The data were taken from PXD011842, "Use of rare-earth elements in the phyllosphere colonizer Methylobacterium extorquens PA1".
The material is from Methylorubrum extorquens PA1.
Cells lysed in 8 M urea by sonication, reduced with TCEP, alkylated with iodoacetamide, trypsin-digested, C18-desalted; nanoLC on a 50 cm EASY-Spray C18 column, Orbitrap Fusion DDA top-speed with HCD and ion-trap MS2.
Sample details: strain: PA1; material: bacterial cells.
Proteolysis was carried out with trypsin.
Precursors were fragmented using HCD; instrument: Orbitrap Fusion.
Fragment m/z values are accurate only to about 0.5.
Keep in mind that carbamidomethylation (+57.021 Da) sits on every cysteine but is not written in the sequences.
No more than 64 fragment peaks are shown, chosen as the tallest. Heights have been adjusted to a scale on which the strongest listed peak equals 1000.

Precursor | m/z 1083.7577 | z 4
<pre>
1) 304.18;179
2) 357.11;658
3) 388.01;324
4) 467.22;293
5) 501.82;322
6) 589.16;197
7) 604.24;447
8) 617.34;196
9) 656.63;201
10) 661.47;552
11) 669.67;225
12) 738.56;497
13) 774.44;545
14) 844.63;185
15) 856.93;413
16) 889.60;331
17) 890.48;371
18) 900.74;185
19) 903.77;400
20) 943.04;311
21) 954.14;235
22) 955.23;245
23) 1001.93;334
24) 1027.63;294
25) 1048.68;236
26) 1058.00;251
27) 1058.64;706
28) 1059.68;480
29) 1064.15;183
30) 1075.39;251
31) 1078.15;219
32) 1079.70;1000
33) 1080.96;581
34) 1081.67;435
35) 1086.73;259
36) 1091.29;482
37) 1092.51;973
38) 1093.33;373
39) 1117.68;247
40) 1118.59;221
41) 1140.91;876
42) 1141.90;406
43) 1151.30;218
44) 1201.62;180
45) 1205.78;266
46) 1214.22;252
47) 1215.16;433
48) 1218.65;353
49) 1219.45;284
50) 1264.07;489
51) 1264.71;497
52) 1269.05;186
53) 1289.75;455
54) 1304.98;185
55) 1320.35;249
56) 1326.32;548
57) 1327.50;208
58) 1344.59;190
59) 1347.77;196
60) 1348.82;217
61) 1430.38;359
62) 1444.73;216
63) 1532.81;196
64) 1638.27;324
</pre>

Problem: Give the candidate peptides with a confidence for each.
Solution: KLDPYLNVDPGTMSPTQHGEVFVTDDGAETDLDLGHYER
Match confidence: 99%

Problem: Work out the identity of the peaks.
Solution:
1079.70	precursor-H2O++++
1092.51	y(30)+++
1140.91	b(21)++ or y(20)++
1058.64	b(9)+
357.11	b(3)+
661.47	y(5)+
1326.32	y(36)+++
774.44	y(6)+
738.56	y(13)++
1264.07	b(23)++
1091.29	b(20)++
1059.68	b(9)+ isotope
604.24	y(4)+
1218.65	y(10)+
889.60	y(7)+
388.01	y(6)++
501.82	y(8)++
467.22	y(3)+
1214.22	b(22)++
1117.68	y(9)+
1118.59	y(9)+ isotope
1444.73	b(13)+ or y(26)++
1347.77	y(11)+
617.34	b(5)+
844.63	b(7)+
1201.62	y(10)-NH3+ or y(33)+++
304.18	y(2)+

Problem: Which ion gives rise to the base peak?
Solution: At m/z 1079.70 the ion is precursor-H2O++++, which denotes the whole peptide after loss of water.